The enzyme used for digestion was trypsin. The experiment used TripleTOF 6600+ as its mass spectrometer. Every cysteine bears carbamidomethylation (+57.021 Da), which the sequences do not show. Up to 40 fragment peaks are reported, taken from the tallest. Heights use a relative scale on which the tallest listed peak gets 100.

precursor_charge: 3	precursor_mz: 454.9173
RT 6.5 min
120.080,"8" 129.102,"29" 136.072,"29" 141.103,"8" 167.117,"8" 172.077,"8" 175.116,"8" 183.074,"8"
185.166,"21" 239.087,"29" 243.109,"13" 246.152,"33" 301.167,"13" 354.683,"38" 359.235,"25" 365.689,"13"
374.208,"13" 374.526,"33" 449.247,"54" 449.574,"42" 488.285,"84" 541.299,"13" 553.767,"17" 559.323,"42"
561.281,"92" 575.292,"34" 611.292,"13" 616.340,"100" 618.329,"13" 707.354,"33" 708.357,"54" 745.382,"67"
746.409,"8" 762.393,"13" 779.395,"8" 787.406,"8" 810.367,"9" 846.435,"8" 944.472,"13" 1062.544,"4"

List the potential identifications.
KKYPTEGAELAR
Posterior probability: 99%
Other candidates: n/a

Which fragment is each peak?
b2++ = 129.10; y1 = 175.12; y2 = 246.15; b5-NH3++ = 301.17; y3 = 359.24; b6-NH3++ = 365.69; b6++ = 374.21; parent-NH3+++ = 449.25; y4 = 488.29; y5-H2O = 541.30; y10++ = 553.77; y5 = 559.32; y6 = 616.34; y7 = 745.38; b7-NH3 = 787.41; y8 = 846.44

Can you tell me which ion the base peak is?
Identity of m/z 616.340: y6 - the last 6 residues (GAELAR), charge 1+.

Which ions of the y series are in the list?
y1, y2, y3, y4, y5, y6, y7, y8 and y10.

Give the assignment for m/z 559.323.
The peak at m/z 559.323 is y5: the last 5 residues (AELAR), charge 1+.